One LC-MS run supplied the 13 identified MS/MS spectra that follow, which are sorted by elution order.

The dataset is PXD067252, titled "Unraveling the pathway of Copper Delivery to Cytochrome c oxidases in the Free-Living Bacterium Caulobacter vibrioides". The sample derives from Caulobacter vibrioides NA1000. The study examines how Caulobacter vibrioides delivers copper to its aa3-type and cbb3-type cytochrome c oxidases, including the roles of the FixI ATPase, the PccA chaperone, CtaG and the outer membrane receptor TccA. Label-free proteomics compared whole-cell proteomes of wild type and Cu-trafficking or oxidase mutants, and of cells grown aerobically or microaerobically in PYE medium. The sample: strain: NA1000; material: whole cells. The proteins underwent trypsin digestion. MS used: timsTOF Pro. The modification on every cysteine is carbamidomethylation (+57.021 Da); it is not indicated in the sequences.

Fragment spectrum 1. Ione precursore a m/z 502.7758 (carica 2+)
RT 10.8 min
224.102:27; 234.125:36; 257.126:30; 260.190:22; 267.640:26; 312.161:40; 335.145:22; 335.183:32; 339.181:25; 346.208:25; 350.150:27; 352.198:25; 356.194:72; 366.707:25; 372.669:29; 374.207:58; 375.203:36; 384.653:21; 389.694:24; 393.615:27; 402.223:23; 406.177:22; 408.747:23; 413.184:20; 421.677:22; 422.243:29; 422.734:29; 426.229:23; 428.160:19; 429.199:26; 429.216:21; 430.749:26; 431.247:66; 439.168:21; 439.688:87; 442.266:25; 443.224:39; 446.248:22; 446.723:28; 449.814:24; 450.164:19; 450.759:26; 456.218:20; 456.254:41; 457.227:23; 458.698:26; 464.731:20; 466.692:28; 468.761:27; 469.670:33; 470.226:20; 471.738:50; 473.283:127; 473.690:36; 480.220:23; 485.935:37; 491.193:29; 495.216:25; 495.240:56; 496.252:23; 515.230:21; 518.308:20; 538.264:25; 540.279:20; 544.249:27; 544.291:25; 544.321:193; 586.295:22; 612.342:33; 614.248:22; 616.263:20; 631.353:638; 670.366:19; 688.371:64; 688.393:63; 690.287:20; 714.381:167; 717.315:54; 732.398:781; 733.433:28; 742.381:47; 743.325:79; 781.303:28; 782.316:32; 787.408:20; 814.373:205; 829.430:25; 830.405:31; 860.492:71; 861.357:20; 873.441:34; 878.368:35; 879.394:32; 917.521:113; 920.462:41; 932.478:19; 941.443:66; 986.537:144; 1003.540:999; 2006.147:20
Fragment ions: 473.283 -> y4, 544.321 -> y5, 631.353 -> y6, 732.398 -> y7, 366.707 -> y7++, 860.492 -> y8, 430.749 -> y8++, 917.521 -> y9, 374.207 -> b4, 456.254 -> y4-NH3, 714.381 -> y7-H2O, 422.243 -> y8-NH3++, 356.194 -> b4-H2O, 443.224 -> b5-H2O, 346.208 -> a4, 257.126 -> internal AGQ
Proposed peptide: SGKTSAGQLR
Match confidence: 99%
Close rivals: none found
Explained intensity: 39%; Measured neutral mass: 1003.537 Da; Stretches of unproven order: G7-R10

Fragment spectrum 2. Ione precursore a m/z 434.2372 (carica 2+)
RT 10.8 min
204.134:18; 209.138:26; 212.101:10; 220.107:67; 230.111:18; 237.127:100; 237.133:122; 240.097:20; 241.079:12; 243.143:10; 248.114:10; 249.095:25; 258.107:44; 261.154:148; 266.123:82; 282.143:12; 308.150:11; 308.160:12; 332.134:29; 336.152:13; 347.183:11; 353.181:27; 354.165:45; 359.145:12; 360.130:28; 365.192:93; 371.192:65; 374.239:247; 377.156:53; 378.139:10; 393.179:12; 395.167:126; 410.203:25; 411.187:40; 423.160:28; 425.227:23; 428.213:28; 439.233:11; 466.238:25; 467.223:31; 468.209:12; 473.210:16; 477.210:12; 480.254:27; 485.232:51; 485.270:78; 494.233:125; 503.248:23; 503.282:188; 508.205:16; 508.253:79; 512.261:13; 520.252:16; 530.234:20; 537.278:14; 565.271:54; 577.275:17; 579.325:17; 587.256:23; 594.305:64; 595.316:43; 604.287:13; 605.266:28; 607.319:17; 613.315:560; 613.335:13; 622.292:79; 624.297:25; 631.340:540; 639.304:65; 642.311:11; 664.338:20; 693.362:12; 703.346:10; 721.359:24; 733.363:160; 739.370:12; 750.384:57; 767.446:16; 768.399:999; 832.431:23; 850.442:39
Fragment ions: 204.134 -> y2, 261.154 -> y3, 374.239 -> y4, 503.282 -> y5, 631.340 -> y6, 768.399 -> y7, 237.133 -> b2, 365.192 -> b3, 494.233 -> b4, 607.319 -> b5, 664.338 -> b6, 721.359 -> b7, 243.143 -> y3-H2O, 485.270 -> y5-H2O, 613.335 -> y6-H2O, 750.384 -> y7-H2O, 347.183 -> b3-H2O, 477.210 -> b4-NH3, 703.346 -> b7-H2O, 209.138 -> a2, 466.238 -> a4, 579.325 -> a5, 693.362 -> a7, 425.227 -> prec-H2O++, 230.111 -> internal QE-CO, 240.097 -> internal QE-H2O, 258.107 -> internal QE, 266.123 -> internal HQ, 353.181 -> internal QEL-H2O, 371.192 -> internal QEL, 377.156 -> internal HQE-H2O, 395.167 -> internal HQE, 428.213 -> internal QELG, 508.253 -> internal HQEL
Proposed peptide: VHQELGGK
Match confidence: 99%
Close rivals: none found
Explained intensity: 63%; Measured neutral mass: 866.460 Da; Stretches of unproven order: none

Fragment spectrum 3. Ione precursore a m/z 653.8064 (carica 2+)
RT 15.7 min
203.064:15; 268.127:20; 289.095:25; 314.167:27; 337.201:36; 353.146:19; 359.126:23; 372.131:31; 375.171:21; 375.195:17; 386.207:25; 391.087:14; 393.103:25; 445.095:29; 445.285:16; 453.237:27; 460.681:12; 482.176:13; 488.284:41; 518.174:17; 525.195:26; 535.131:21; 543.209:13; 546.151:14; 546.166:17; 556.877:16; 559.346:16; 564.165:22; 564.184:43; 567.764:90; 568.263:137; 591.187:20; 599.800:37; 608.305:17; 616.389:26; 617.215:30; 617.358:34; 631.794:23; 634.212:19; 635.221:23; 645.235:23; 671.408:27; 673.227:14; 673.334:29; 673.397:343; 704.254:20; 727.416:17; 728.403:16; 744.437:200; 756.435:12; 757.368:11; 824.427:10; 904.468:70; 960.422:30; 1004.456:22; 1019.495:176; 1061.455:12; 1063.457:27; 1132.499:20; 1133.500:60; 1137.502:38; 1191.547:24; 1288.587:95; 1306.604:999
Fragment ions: 375.195 -> y3, 488.284 -> y4, 673.397 -> y6, 337.201 -> y6++, 744.437 -> y7, 904.468 -> y8, 1019.495 -> y9, 567.764 -> y10++, 634.212 -> b6, 1061.455 -> b10, 1132.499 -> b11, 727.416 -> y7-NH3, 673.227 -> b7-H2O, 1306.604 -> prec, 289.095 -> internal CAG
Proposed peptide: TADDCAGKLEAR
Match confidence: 99%
Close rivals: none found
Explained intensity: 61%; Measured neutral mass: 1305.598 Da; Stretches of unproven order: T1-A2, G7-K8

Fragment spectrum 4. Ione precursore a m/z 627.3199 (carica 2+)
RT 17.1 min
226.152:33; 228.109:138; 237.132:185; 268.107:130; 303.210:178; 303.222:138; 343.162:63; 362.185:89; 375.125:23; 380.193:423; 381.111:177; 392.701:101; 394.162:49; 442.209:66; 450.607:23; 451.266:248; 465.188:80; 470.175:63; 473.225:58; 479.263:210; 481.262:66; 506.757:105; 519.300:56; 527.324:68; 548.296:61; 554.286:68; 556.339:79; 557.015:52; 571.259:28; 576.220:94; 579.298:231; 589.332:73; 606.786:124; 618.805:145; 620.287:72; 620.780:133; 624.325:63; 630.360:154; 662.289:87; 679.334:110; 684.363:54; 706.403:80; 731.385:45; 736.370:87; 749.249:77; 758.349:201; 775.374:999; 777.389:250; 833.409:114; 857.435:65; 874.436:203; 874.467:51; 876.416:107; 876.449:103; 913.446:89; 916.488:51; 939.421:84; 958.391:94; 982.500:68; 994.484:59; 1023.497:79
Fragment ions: 303.210 -> y2, 775.374 -> y6, 874.436 -> y7, 380.193 -> b3, 479.263 -> b4, 758.349 -> y6-NH3, 857.435 -> y7-NH3, 994.484 -> y8-NH3, 362.185 -> b3-H2O, 451.266 -> a4, 618.805 -> prec-NH3++
Proposed peptide: IEHVPMEDKR
Match confidence: 90%
Close rivals: none found
Explained intensity: 39%; Measured neutral mass: 1252.625 Da; Stretches of unproven order: I1-H3, P5-D8, K9-R10

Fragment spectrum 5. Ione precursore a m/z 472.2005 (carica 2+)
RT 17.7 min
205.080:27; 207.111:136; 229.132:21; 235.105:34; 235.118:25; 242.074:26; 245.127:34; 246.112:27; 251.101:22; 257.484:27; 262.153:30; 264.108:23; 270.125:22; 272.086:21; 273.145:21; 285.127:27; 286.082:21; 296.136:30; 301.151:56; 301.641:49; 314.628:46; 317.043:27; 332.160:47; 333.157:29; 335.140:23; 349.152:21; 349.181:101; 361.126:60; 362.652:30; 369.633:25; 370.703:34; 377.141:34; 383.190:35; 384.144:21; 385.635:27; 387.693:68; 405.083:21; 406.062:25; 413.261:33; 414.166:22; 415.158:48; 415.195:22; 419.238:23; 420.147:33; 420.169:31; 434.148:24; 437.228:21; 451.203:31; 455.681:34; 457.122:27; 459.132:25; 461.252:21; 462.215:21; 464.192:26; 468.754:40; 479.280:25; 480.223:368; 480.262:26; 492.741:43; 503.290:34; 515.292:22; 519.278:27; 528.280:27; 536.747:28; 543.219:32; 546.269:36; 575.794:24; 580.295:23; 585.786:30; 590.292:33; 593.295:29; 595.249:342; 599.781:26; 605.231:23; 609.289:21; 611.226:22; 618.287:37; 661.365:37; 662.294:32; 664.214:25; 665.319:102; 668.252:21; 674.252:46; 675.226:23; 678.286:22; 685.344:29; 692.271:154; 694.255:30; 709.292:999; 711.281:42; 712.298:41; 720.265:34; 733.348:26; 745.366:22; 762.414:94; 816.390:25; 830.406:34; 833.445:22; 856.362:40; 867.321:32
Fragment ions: 262.153 -> y2, 349.181 -> y3, 480.223 -> y4, 595.249 -> y5, 709.292 -> y6, 856.362 -> y7, 235.105 -> b2, 349.152 -> b3, 245.127 -> y2-NH3, 332.160 -> y3-NH3, 462.215 -> y4-H2O, 692.271 -> y6-NH3, 420.169 -> y7-NH3++, 207.111 -> a2
Proposed peptide: SFNDMSSR
Match confidence: 99%
Close rivals: none found
Explained intensity: 47%; Measured neutral mass: 942.386 Da; Stretches of unproven order: S7-R8

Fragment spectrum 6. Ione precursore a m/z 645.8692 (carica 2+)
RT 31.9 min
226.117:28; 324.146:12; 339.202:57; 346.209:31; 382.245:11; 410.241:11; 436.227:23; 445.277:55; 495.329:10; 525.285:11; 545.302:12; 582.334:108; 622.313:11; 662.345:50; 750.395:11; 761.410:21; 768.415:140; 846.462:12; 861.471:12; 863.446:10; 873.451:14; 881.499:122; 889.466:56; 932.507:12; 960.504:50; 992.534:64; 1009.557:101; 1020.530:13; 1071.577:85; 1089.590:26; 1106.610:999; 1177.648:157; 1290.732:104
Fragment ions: 346.209 -> y4, 445.277 -> y5, 582.334 -> y6, 768.415 -> y7, 881.499 -> y8, 1009.557 -> y9, 1106.610 -> y10, 1177.648 -> y11, 410.241 -> b4, 846.462 -> b7, 992.534 -> y9-NH3, 1089.590 -> y10-NH3, 382.245 -> a4, 1290.732 -> prec, 226.117 -> internal PQ, 324.146 -> internal WH, 339.202 -> internal PQL, 525.285 -> internal PQLW, 662.345 -> internal PQLWH, 761.410 -> internal PQLWHV
Proposed peptide: IAPQLWHVGAAK
Match confidence: 99%
Close rivals: none found
Explained intensity: 87%; Measured neutral mass: 1289.724 Da; Stretches of unproven order: G9-K12

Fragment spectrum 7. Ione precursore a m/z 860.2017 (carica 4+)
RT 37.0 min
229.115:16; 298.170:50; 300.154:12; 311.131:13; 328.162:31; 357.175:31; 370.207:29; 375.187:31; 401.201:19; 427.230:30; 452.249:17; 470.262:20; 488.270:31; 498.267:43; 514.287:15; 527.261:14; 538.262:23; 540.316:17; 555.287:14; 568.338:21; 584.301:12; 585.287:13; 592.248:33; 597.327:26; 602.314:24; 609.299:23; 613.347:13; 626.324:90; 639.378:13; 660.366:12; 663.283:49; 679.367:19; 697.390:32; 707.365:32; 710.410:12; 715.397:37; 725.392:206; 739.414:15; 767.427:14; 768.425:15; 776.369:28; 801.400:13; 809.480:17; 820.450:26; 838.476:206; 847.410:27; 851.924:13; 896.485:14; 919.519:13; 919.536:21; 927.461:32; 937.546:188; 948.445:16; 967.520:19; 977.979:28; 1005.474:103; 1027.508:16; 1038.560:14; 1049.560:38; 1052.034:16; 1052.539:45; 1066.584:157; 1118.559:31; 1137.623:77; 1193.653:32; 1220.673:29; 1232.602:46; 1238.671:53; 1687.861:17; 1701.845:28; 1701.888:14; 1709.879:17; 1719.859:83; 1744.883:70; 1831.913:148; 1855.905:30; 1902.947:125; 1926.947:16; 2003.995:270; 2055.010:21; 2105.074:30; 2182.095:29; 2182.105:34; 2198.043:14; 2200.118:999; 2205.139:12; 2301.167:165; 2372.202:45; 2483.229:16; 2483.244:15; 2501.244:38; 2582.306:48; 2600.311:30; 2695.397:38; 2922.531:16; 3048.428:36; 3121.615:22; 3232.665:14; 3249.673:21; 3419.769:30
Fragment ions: 1687.861 -> y14, 1744.883 -> y15, 1831.913 -> y16, 1902.947 -> y17, 2003.995 -> y18, 1052.034 -> y19++, 2200.118 -> y20, 2301.167 -> y21, 2372.202 -> y22, 2501.244 -> y23, 2600.311 -> y24, 370.207 -> b4, 498.267 -> b5, 626.324 -> b6, 725.392 -> b7, 838.476 -> b8, 937.546 -> b9, 1066.584 -> b10, 1137.623 -> b11, 1238.671 -> b12, 2182.105 -> y20-H2O, 2483.244 -> y23-H2O, 2582.306 -> y24-H2O, 2695.397 -> y25-H2O, 2922.531 -> y27-H2O, 3121.615 -> y29-H2O, 3249.673 -> y30-H2O, 609.299 -> b6-NH3, 919.536 -> b9-H2O, 1049.560 -> b10-NH3, 300.154 -> internal VEA, 328.162 -> internal QAQ, 401.201 -> internal VEAT, 427.230 -> internal AQQV
Proposed peptide: VAQAQQVIVEATPVTASGCVRPVENTNCLVVK
Match confidence: 90%
Close rivals: none found
Explained intensity: 67%; Measured neutral mass: 3436.778 Da; Stretches of unproven order: V1-A4, C19-K32

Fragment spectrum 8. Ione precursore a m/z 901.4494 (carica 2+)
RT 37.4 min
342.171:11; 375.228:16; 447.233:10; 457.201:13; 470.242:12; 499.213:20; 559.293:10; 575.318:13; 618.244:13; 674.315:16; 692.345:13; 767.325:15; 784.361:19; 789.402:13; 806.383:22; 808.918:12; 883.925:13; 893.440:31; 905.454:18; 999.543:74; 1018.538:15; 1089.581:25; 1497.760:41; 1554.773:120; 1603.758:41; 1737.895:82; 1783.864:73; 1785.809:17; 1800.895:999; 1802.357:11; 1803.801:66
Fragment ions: 692.345 -> y6, 806.383 -> y7, 905.454 -> y8, 1018.538 -> y9, 1089.581 -> y10, 784.361 -> b7, 767.325 -> b7-NH3
Proposed peptide: WPETQAAIVNM[+15.9949]VEAAR
Match confidence: 90%
Close rivals: none found
Explained intensity: 7%; Measured neutral mass: 1800.884 Da; Stretches of unproven order: W1-A6, M11-R16
Likely co-fragmented peptide: VFGPSADQPLDVEAVTR, charge 2, m/z 900.95; its peaks: 559.293 -> b6, 575.318 -> y5, 674.315 -> b7, 1497.760 -> y14, 1554.773 -> y15

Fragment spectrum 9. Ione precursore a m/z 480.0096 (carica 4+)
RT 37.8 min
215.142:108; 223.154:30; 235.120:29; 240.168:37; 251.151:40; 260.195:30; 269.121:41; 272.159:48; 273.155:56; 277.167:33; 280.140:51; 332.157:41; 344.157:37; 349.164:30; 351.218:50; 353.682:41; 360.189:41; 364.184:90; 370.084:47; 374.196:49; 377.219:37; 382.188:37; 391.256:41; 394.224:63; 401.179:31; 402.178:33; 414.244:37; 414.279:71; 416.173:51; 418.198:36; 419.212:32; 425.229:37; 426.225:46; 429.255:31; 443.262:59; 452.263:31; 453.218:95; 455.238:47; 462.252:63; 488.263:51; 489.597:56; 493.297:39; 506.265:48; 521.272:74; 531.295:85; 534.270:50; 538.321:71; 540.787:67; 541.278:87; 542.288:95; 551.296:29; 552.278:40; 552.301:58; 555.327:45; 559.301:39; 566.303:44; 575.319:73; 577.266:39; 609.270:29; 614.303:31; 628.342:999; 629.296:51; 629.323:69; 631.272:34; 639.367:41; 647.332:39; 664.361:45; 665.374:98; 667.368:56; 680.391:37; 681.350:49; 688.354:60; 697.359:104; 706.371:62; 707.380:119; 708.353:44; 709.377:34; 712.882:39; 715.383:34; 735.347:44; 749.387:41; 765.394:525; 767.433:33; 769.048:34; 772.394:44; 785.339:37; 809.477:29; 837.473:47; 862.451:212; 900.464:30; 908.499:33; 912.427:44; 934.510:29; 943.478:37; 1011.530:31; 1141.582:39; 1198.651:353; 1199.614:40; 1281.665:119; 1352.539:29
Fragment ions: 418.198 -> y4, 531.295 -> y5, 628.342 -> y6, 765.394 -> y7, 862.451 -> y8, 540.787 -> y10++, 566.303 -> b5, 837.473 -> b8, 908.499 -> b9, 344.157 -> y3-NH3, 401.179 -> y4-NH3, 374.196 -> y7-H2O++, 706.371 -> b7-H2O, 353.682 -> b7-H2O++, 272.159 -> internal ASL, 280.140 -> internal HAA, 382.188 -> internal MLH, 559.301 -> internal PHPLGG
Proposed peptide: LMLHAASLAFPHPLGGER
Match confidence: 90%
Close rivals: none found
Explained intensity: 36%; Measured neutral mass: 1916.009 Da; Stretches of unproven order: L1-A5, A6-L8, G15-R18

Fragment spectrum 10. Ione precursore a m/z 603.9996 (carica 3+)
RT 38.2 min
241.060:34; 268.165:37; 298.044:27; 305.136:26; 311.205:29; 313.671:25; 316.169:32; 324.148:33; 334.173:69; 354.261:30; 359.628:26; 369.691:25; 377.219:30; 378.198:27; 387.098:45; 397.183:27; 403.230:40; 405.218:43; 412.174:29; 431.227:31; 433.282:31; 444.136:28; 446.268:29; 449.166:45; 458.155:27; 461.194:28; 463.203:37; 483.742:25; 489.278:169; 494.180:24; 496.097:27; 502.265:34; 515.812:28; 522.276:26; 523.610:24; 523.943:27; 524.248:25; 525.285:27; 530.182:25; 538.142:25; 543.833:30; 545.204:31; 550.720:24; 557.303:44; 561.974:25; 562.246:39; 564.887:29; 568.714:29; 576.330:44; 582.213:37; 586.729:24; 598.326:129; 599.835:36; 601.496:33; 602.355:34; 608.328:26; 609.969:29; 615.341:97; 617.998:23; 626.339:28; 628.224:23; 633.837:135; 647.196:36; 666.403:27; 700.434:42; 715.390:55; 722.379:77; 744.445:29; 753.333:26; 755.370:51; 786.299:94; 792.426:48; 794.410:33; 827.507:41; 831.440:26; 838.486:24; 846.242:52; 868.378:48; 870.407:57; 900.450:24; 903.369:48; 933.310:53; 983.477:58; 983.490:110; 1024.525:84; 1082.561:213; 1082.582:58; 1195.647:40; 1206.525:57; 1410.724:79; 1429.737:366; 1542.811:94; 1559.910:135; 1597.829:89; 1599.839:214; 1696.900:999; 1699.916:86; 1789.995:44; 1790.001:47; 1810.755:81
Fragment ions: 489.278 -> y4, 626.339 -> y5, 313.671 -> y5++, 755.370 -> y6, 378.198 -> y6++, 870.407 -> y7, 983.490 -> y8, 1082.561 -> y9, 1195.647 -> y10, 598.326 -> y10++, 633.837 -> y11++, 1429.737 -> y12, 1542.811 -> y13, 1599.839 -> y14, 1696.900 -> y15, 268.165 -> b3, 615.341 -> b6, 827.507 -> b8, 608.328 -> y5-H2O, 483.742 -> y8-NH3++, 334.173 -> internal GLY, 431.227 -> internal PGLY, 502.265 -> internal PGLYA
Proposed peptide: LPGLYAIVLDEHGERK
Match confidence: 99%
Close rivals: none found
Explained intensity: 50%; Measured neutral mass: 1808.977 Da; Stretches of unproven order: G13-K16

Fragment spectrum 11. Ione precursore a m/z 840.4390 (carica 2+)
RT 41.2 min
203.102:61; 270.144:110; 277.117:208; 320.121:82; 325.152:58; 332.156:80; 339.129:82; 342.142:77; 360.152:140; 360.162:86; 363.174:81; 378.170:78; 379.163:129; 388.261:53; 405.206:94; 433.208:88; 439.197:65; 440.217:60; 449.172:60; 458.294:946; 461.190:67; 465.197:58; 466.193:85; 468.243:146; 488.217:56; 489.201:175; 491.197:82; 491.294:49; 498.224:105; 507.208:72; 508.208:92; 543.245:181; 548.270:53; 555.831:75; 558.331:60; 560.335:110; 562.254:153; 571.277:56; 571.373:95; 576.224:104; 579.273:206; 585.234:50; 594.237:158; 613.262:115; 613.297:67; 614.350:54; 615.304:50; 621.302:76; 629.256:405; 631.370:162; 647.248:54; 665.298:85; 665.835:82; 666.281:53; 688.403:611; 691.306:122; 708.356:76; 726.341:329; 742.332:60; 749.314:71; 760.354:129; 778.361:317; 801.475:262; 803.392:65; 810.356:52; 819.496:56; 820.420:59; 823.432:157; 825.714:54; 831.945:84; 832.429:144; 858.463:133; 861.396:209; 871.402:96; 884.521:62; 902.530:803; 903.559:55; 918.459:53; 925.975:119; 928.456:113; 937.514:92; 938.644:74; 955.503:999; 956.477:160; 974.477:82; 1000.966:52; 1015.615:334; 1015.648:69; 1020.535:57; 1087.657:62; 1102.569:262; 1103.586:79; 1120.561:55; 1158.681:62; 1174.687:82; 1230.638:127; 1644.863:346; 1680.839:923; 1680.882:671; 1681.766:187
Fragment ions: 388.261 -> y3, 560.335 -> y5, 631.370 -> y6, 688.403 -> y7, 801.475 -> y8, 902.530 -> y9, 1015.615 -> y10, 378.170 -> b3, 507.208 -> b4, 594.237 -> b5, 778.361 -> b7, 1120.561 -> b11, 614.350 -> y6-NH3, 884.521 -> y9-H2O, 360.152 -> b3-H2O, 489.201 -> b4-H2O, 576.224 -> b5-H2O, 760.354 -> b7-H2O, 861.396 -> b8-H2O, 974.477 -> b9-H2O, 203.102 -> a2, 831.945 -> prec-NH3++, 465.197 -> internal TFES
Proposed peptide: ETFESALTLGATALQK
Match confidence: 90%
Close rivals: none found
Explained intensity: 27%; Measured neutral mass: 1678.863 Da; Stretches of unproven order: E1-F3, T12-A13, L14-K16

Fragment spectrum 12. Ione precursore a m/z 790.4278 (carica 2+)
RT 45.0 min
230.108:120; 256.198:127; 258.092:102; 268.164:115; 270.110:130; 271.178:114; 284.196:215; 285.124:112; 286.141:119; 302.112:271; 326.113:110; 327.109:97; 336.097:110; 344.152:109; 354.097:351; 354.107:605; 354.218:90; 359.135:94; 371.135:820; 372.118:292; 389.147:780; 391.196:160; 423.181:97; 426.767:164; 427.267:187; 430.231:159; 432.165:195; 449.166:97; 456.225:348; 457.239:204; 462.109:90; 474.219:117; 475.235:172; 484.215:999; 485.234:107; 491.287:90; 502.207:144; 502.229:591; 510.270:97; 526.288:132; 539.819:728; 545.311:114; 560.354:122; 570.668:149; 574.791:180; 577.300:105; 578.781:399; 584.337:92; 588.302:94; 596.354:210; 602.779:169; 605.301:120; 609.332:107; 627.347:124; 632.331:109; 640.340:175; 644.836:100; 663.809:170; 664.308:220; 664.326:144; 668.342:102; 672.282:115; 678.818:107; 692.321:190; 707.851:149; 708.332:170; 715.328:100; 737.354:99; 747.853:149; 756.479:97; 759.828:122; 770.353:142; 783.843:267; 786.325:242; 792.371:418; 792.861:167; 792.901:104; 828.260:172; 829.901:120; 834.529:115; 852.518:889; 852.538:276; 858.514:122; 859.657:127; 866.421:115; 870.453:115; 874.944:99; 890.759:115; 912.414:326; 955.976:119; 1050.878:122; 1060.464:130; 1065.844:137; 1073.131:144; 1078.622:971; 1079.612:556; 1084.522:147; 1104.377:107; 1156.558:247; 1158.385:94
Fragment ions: 852.538 -> y8, 426.767 -> y8++, 491.287 -> y9++, 1078.622 -> y10, 539.819 -> y10++, 596.354 -> y11++, 302.112 -> b2, 389.147 -> b3, 502.229 -> b4, 271.178 -> y2-NH3, 834.529 -> y8-H2O, 371.135 -> b3-H2O, 484.215 -> b4-H2O
Proposed peptide: WDSIPEPPVLSALR
Match confidence: 90%
Close rivals: none found
Explained intensity: 30%; Measured neutral mass: 1578.841 Da; Stretches of unproven order: W1-D2, P7-R14

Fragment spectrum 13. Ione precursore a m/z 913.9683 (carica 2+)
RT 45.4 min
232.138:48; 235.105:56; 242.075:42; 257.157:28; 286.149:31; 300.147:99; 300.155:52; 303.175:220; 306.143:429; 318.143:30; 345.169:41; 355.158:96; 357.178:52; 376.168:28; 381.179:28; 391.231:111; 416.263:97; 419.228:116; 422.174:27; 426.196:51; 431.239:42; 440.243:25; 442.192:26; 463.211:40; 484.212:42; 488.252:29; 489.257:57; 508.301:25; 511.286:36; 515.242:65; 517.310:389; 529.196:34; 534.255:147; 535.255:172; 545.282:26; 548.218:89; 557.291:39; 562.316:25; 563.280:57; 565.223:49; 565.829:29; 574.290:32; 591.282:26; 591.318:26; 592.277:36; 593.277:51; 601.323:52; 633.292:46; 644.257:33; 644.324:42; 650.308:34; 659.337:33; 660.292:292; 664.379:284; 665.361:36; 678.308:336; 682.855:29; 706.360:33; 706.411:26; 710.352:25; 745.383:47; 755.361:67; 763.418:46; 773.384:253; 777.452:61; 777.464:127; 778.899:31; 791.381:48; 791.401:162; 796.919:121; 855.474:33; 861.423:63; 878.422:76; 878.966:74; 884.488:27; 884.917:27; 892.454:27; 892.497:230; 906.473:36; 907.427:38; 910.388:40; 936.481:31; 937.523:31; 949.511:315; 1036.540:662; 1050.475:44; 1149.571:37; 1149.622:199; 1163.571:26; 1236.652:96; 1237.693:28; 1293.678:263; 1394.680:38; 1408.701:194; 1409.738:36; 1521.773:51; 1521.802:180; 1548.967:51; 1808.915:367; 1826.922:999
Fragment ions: 232.138 -> y2, 303.175 -> y3, 416.263 -> y4, 517.310 -> y5, 664.379 -> y6, 777.464 -> y7, 892.497 -> y8, 949.511 -> y9, 1036.540 -> y10, 1149.622 -> y11, 1236.652 -> y12, 1293.678 -> y13, 1408.701 -> y14, 1521.802 -> y15, 796.919 -> y16++, 235.105 -> b2, 306.143 -> b3, 419.228 -> b4, 534.255 -> b5, 591.282 -> b6, 678.308 -> b7, 791.401 -> b8, 878.422 -> b9, 1050.475 -> b11, 1163.571 -> b12, 286.149 -> y3-NH3, 660.292 -> b7-H2O, 773.384 -> b8-H2O, 391.231 -> a4, 563.280 -> a6, 1826.922 -> prec, 300.155 -> internal ALD, 357.178 -> internal ALDG
Proposed peptide: AYALDGSLSGDLFTLAGR
Match confidence: 99%
Close rivals: none found
Explained intensity: 68%; Measured neutral mass: 1825.922 Da; Stretches of unproven order: A1-Y2, G17-R18